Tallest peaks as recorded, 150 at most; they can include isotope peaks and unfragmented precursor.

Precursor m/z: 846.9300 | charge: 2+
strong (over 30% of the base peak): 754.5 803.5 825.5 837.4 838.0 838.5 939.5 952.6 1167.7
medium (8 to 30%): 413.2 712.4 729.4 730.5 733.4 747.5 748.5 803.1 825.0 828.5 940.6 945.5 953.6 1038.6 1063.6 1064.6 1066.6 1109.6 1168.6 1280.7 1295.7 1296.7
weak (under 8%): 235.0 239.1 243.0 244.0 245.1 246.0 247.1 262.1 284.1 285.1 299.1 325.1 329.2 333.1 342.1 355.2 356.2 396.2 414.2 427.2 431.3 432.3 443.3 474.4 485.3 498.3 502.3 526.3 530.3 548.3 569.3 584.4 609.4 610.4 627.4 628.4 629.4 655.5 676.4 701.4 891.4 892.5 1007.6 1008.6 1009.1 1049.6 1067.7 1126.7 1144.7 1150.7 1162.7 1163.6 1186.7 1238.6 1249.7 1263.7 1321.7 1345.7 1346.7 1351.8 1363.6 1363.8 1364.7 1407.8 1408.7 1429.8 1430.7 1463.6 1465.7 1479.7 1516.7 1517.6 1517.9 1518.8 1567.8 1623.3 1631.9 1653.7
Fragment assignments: none
Matches: no reliable match
Measured neutral mass: 1691.845 Da

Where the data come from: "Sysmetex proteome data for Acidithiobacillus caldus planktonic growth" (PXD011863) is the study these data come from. Species of origin: Acidithiobacillus caldus. Sample conditions: material: planktonic cells. enzyme=trypsin. Spectra were acquired on LTQ Orbitrap Elite. Fragment m/z values are accurate only to about 0.5.